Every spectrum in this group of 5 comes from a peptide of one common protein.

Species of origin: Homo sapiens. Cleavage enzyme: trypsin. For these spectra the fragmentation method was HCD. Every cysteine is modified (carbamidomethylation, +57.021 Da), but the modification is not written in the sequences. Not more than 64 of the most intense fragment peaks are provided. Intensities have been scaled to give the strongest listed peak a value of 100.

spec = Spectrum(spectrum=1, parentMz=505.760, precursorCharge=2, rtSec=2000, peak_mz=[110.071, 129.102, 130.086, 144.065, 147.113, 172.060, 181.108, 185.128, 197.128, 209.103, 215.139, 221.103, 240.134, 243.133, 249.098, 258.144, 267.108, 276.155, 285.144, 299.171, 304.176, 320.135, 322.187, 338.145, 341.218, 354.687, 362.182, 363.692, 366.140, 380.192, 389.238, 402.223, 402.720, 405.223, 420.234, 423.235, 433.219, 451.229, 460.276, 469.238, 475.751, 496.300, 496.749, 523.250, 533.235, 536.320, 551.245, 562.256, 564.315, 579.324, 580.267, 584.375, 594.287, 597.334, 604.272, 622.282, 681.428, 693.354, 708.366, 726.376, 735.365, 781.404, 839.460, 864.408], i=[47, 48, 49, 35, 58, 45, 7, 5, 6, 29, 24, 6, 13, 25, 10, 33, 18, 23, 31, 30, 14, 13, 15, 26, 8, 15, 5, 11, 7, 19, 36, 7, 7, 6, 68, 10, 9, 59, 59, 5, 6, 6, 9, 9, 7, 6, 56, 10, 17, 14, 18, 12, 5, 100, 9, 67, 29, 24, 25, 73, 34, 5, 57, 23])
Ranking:
#1 (ac)-ELEHALEK - almost certain, 99%
Peak labels:
  110.071 immonium H
  129.102 y1-H2O+
  130.086 y1-NH3+
  144.065 a1+
  147.113 y1+
  172.060 b1+
  181.108 internal HA-CO
  185.128 internal AL
  209.103 internal HA
  215.139 internal LE-CO
  243.133 internal LE
  249.098 internal EH-H2O
  258.144 y2-H2O+
  267.108 internal EH
  276.155 y2+
  285.144 b2+
  299.171 y5++
  320.135 internal EHA-H2O
  322.187 internal HAL
  338.145 internal EHA
  354.687 y6-H2O++
  362.182 internal LEH-H2O
  363.692 y6++
  380.192 internal LEH
  389.238 y3+
  420.234 y7++
  451.229 internal LEHA
  460.276 y4+
  523.250 a4+
  533.235 b4-H2O+
  551.245 b4+
  579.324 y5-H2O+
  594.287 a5+
  597.334 y5+
  604.272 b5-H2O+
  622.282 b5+
  708.366 y6-H2O+
  726.376 y6+
  735.365 b6+
  839.460 y7+
  864.408 b7+

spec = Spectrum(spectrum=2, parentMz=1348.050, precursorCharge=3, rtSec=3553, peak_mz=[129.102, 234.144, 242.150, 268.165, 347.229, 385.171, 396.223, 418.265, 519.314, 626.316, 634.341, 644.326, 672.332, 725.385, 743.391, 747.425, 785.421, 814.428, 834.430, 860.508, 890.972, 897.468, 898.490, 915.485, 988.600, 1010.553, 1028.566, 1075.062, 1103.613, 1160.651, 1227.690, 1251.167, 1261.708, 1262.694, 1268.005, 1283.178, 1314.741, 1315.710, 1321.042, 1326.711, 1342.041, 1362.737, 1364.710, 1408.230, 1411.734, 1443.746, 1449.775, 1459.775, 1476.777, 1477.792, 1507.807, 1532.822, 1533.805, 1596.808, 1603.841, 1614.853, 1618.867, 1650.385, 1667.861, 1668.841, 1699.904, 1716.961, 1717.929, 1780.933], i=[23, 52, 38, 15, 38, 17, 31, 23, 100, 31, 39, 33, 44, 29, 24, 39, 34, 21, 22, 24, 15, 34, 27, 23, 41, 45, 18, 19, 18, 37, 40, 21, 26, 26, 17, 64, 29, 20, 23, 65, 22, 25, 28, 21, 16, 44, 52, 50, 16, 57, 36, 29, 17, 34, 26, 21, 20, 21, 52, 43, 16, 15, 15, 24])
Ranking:
#1 IQTDSVVATLKASYPGLQFEIIAM(ox)STTGDKILDTALSK - almost certain, 99%
Peak labels:
  129.102 y1-H2O+
  234.144 y2+
  242.150 b2+
  268.165 internal PGL
  347.229 y3+
  396.223 internal PGLQ
  418.265 y4+
  519.314 y5+
  626.316 b6-H2O+
  634.341 y6+
  644.326 b6+
  672.332 internal PGLQFE
  725.385 y14++
  743.391 b7+
  747.425 y7+
  814.428 b8+
  834.430 y16++
  860.508 y8+
  890.972 y17++
  897.468 b9-H2O+
  915.485 b9+
  988.600 y9+
  1010.553 b19++
  1028.566 b10+
  1075.062 b20++
  1160.651 y11+
  1227.690 b12+
  1261.708 y12+
  1283.178 y24++
  1314.741 b13+
  1326.711 precursor-CH4SO+++
  1342.041 precursor-H2O+++
  1362.737 y13+
  1364.710 y25++
  1408.230 y26++
  1443.746 y27++
  1449.775 y14+
  1459.775 b14-H2O+
  1477.792 b14+
  1507.807 y28++
  1532.822 y15-CH4SO+
  1596.808 y15+
  1614.853 y30++
  1650.385 y31++
  1667.861 y16+
  1699.904 y32++
  1780.933 y17+

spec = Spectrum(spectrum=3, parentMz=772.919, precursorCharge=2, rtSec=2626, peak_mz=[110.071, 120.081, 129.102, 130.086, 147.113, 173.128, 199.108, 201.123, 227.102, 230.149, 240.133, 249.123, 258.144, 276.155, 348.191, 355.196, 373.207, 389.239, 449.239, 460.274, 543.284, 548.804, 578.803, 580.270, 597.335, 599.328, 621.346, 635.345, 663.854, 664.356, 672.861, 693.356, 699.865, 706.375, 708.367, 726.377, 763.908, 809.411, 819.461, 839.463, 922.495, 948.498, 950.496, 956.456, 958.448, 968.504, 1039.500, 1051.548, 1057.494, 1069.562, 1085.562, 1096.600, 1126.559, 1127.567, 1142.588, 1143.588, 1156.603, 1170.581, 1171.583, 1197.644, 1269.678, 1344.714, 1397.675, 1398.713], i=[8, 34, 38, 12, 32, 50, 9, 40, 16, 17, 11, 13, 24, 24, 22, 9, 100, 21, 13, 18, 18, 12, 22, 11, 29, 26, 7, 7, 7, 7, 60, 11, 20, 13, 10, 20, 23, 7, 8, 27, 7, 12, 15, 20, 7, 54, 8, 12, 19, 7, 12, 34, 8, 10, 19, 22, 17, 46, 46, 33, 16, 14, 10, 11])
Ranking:
#1 SLFTKELEHALEK - almost certain, 99%
Peak labels:
  110.071 immonium H
  120.081 immonium F
  129.102 y1-H2O+
  130.086 y1-NH3+
  147.113 y1+
  173.128 a2+
  201.123 b2+
  230.149 internal TK
  249.123 internal FT
  258.144 y2-H2O+
  276.155 y2+
  348.191 b3+
  389.239 y3+
  449.239 b4+
  460.274 y4+
  543.284 b9++
  548.804 y9++
  578.803 b10++
  597.335 y5+
  599.328 y10++
  635.345 b11++
  663.854 y11-H2O++
  664.356 y11-H2O++ isotope
  672.861 y11++
  699.865 b12++
  706.375 b6+
  708.367 y6-H2O+
  726.377 y6+
  763.908 precursor-H2O++
  819.461 b7+
  839.463 y7+
  948.498 b8+
  950.496 y8-H2O+
  968.504 y8+
  1085.562 b9+
  1096.600 y9+
  1156.603 b10+
  1197.644 y10+
  1269.678 b11+
  1344.714 y11+
  1398.713 b12+

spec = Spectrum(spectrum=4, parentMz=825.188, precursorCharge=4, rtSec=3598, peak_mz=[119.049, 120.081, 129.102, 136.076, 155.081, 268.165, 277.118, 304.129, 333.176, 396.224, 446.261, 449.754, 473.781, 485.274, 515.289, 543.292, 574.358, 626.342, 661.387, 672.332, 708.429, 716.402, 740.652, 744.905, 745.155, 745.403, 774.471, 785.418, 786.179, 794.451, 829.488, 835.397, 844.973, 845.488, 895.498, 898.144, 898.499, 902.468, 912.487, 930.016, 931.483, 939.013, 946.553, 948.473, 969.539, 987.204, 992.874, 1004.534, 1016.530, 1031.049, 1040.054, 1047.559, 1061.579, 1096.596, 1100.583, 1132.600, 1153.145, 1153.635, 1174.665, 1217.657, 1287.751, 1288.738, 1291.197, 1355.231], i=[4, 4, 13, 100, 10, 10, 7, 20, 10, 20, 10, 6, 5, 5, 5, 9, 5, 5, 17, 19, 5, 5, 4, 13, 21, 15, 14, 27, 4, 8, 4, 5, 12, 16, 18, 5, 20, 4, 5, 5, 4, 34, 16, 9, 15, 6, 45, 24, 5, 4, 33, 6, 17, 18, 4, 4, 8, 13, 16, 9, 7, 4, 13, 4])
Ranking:
#1 ASYPGLQFEIIAMSTTGDKILDTALSKIGEK - almost certain, 99%
Peak labels:
  120.081 immonium F
  129.102 y1-H2O+
  136.076 immonium Y
  155.081 internal PG
  268.165 internal PGL
  277.118 internal FE
  304.129 b3-H2O+
  333.176 y3+
  396.224 internal PGLQ
  446.261 y4+
  473.781 y9++
  543.292 internal PGLQF
  574.358 y5+
  626.342 y18+++
  661.387 y6+
  672.332 internal PGLQFE
  708.429 y13++
  744.905 y28++++
  745.155 y28++++ isotope
  745.403 y28++++ 2nd isotope
  774.471 y7+
  794.451 y15++
  844.973 y16++
  895.498 y17++
  930.016 y18-H2O++
  939.013 y18++
  946.553 y9+
  992.874 y28+++
  1004.534 y19++
  1031.049 y20-H2O++
  1040.054 y20++
  1061.579 y10+
  1096.596 y21++
  1153.145 y22++
  1174.665 y11+
  1217.657 y23++
  1287.751 y12+
  1291.197 y24++
  1355.231 y25++

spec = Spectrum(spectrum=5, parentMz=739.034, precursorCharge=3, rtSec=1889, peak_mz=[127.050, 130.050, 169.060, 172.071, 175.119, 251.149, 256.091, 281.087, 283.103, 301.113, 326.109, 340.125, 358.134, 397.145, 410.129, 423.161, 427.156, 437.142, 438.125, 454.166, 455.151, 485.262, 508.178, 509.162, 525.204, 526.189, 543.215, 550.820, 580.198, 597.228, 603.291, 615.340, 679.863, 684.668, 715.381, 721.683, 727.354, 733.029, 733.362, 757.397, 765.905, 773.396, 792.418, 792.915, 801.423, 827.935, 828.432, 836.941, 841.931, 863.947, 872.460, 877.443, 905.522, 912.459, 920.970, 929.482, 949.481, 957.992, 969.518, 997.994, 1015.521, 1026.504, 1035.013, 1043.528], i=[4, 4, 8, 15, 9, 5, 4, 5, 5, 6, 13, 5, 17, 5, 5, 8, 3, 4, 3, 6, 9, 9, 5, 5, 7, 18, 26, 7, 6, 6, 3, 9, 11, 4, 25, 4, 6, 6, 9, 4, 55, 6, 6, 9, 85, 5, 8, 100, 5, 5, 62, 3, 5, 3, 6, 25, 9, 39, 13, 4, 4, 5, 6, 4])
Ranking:
#1 (ac)-SGNGNAAATAEENSPKMRVIR - almost certain, 99%
Peak labels:
  130.050 b1+
  169.060 b2-H2O+
  172.071 internal GN
  175.119 y1+
  283.103 b3-H2O+
  301.113 b3+
  340.125 b4-H2O+
  358.134 b4+
  454.166 b5-H2O+
  455.151 b5-NH3+
  525.204 b6-H2O+
  526.189 b6-NH3+
  543.215 b6+
  550.820 y9++
  597.228 b7-NH3+
  615.340 y10++
  679.863 y11++
  715.381 y12++
  733.029 precursor-H2O+++
  733.362 precursor-NH3+++
  757.397 y13-NH3++
  765.905 y13++
  792.418 y14-H2O++
  792.915 y14-NH3++
  801.423 y14++
  827.935 y15-H2O++
  828.432 y15-NH3++
  836.941 y15++
  863.947 y16-NH3++
  872.460 y16++
  920.970 y17-NH3++
  929.482 y17++
  949.481 y18-NH3++
  957.992 y18++
  1035.013 y20-NH3++
  1043.528 y20++

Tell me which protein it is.
Porphobilinogen deaminase (HMBS, P08397).

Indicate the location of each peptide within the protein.
SGNGNAAATAEENSPKMRVIR (2-22), IQTDSVVATLKASYPGLQFEIIAMSTTGDKILDTALSK (33-70), ASYPGLQFEIIAMSTTGDKILDTALSKIGEK (44-74), SLFTKELEHALEK (75-87), ELEHALEK (80-87).

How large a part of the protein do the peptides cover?
Of 361 residues, they cover 76 (21%).